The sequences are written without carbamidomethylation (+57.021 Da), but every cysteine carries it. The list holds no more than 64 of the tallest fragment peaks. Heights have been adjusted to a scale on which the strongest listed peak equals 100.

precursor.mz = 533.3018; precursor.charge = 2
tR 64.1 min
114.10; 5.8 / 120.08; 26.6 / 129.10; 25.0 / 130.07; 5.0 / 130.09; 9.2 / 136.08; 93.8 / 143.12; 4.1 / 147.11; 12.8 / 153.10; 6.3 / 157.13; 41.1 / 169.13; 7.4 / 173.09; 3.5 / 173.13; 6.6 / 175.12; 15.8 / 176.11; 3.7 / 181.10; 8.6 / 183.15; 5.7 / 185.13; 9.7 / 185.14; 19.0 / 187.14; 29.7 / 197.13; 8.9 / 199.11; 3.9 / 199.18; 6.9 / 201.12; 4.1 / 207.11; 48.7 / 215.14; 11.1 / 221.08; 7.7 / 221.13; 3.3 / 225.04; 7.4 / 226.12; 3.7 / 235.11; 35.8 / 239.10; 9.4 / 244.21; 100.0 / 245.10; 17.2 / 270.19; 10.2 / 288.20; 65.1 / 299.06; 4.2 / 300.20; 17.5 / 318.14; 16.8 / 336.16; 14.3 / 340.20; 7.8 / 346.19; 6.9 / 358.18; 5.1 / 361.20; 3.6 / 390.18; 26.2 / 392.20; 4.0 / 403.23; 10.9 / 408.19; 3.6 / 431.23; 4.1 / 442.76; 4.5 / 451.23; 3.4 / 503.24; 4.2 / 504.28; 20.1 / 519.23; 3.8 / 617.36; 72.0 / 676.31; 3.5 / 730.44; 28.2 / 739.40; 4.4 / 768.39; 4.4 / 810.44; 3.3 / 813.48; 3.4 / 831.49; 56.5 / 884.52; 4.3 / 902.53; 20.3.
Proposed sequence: YATILTDLR
Conf.: secure, 99%
Elemental formula: C48H80N12O15
Calculated mass: 1064.5866 Da
Precursor mass error: +2.3 ppm
Intensity explained: 55%
Bond coverage: 8 of 8
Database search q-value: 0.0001
Organism: Entamoeba histolytica
Observed mass: 1064.589 Da
Stretches of unproven order: none
Peak identities: 136.08 = immonium Y, 617.36 = y5, 288.20 = y2, 831.49 = y7, 207.11 = a2, 235.11 = b2, 187.14 = TI-CO internal, 730.44 = y6, 902.53 = y8, 504.28 = y4, 318.14 = b3-H2O, 175.12 = y1, 336.16 = b3, 215.14 = TI internal, 403.23 = y3, 270.19 = y2-H2O, 197.13 = TI-H2O internal, 442.76 = y8-H2O++, 884.52 = y8-H2O, 431.23 = b4-H2O, 173.09 = AT internal, 813.48 = y7-H2O

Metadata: Species sampled: Entamoeba histolytica HM-1:IMSS. Sample conditions: strain: HM-1:IMSS; material: trophozoites; genotype: empty vector (pEhEx-HA mock); treatment: DSP crosslinking; medium: BIS medium; extract: anti-HA co-immunoprecipitation eluate. Digestion was done with trypsin. What were the spectra measured on? Orbitrap Fusion Lumos.